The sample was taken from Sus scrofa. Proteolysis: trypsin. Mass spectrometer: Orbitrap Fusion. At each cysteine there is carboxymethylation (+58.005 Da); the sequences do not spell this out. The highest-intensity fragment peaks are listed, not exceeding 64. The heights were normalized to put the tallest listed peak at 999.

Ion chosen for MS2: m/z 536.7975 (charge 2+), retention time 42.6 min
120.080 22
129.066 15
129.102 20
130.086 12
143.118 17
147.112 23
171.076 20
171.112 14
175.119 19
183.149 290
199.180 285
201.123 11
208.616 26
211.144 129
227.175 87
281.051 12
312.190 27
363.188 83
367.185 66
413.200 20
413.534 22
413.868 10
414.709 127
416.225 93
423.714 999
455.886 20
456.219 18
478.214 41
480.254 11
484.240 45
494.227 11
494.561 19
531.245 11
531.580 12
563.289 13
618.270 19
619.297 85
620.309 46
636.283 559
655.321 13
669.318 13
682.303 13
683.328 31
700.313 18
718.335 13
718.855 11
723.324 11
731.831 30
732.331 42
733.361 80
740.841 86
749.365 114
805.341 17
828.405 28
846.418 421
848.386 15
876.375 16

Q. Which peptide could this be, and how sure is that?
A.
1. LLPITGN(deam)SEK (0.99)

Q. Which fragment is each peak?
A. y1 at 147.11, y3 at 363.19, y4 at 478.21, y6 at 636.28, y7 at 749.37, y8 at 846.42, y8^2 at 423.71, y9^2 at 480.25, b2 at 227.18, y1-H2O at 129.10, y1-NH3 at 130.09, y6-H2O at 618.27, y8-H2O at 828.41, y8-H2O^2 at 414.71, a2 at 199.18, int. LP-CO at 183.15, int. LP at 211.14, int. PIT at 312.19, int. PITGN(deam) at 484.24

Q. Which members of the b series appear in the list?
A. b2.

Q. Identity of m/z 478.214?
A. The signal at m/z 478.214 corresponds to y4, namely the last 4 residues (NSEK), charge 1+.

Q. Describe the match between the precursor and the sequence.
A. That is an error of -0.7 ppm, since the calculated m/z is 536.7979.